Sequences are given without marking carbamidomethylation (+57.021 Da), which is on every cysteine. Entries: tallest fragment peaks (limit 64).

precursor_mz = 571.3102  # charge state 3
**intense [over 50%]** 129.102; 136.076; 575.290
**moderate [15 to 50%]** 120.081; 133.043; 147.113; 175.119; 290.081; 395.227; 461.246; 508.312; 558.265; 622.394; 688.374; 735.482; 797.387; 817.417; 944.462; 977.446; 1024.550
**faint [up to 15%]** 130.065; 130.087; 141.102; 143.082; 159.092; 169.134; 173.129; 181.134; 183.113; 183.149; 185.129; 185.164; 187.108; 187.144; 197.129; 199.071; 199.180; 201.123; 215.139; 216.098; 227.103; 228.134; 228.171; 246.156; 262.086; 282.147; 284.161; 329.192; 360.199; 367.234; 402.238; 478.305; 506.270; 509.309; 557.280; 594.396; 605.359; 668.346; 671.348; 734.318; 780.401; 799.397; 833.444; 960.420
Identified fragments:
mz,ion
133.043,imm. C(cam)
169.134,VP-CO internal
173.129,SL-CO internal
175.119,y1
183.113,SL-H2O internal
197.129,VP internal
201.123,SL internal
216.098,NT internal
228.134,IN internal
228.171,b2
246.156,y2
262.086,CE-CO internal
282.147,PPS internal
290.081,CE internal
360.199,y3
395.227,PPSL internal
461.246,y4
508.312,PPSLL internal
509.309,b5
557.280,y5-H2O
558.265,y5-NH3
575.290,y5
594.396,a6
622.394,b6
668.346,PPSLLC internal
671.348,y6-NH3
688.374,y6
735.482,b7
817.417,y7
960.420,y8-NH3
977.446,y8
1024.550,b9
Best candidate: KVPPSLLCEINTNAR
Confidence in the match: 99%
Not ruled out: nothing close
Elemental formula: C73H126N22O23S; Calculated mass: 1710.9087 Da; Mass error: +0.0 ppm; Bonds covered: 11 of 14; Protein: p21-activated protein kinase-interacting protein 1 (PAK1IP1, Q9NWT1); Precursor neutral mass: 1710.909 Da; Order not fixed by the main ion series: K1-V2, P3-S5

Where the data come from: The origin of the sample is Homo sapiens. Recorded for this sample: material: cell line; strain: COV318. Enzyme: trypsin. Which fragmentation method? HCD.